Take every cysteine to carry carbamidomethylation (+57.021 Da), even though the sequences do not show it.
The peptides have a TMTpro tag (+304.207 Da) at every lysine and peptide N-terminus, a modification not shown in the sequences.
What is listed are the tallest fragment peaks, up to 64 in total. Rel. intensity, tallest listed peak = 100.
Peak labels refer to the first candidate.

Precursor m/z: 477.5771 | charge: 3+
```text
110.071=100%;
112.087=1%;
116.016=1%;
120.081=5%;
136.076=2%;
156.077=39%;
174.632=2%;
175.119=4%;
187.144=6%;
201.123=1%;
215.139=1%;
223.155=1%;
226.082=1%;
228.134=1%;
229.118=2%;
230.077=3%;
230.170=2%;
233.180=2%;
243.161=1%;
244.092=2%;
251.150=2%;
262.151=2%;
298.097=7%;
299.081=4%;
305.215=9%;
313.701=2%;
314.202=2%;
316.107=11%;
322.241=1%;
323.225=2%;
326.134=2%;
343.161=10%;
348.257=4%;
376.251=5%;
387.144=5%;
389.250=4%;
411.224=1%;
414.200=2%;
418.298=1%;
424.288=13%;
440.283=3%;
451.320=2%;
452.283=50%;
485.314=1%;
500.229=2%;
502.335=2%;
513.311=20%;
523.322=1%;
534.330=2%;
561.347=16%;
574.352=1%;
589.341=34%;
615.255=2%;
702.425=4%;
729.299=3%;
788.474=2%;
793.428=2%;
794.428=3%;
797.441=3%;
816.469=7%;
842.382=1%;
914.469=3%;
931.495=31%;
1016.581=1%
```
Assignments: 156.077 is y1; 316.107 is y2; 387.144 is y3; 500.229 is y4; 615.255 is y5; 729.299 is y6; 842.382 is y7; 452.283 is b1; 589.341 is b2; 702.425 is b3; 816.469 is b4; 931.495 is b5; 298.097 is y2-H2O; 914.469 is b5-NH3; 424.288 is a1; 561.347 is a2; 788.474 is a4; 201.123 is DL-CO internal; 223.155 is HL-CO internal; 228.134 is LN internal; 229.118 is DL internal; 230.077 is ND internal; 251.150 is HL internal; 343.161 is LND internal; 414.200 is NDLA internal; 110.071 is imm. H; 120.081 is imm. F; 305.215 is tag ion
Interpretation: FHLNDLACH
Estimated probability: 99%
PTMs: only the fixed ones; Calculated monoisotopic mass: 1429.7097 Da; Bonds covered: 8 of 8; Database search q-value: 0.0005; Measured neutral mass: 1429.709 Da; Order not fixed by the main ion series: none

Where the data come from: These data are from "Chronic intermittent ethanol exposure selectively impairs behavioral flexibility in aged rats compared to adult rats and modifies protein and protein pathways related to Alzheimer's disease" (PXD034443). In terms of species, the sample is from Rattus norvegicus. Conditions of this sample: material: hippocampus; time: aged (70 weeks old at start); tmt mix: ethanol gavage and water gavage rats; fraction: 4. The protease here was trypsin. Instrument = Q Exactive HF.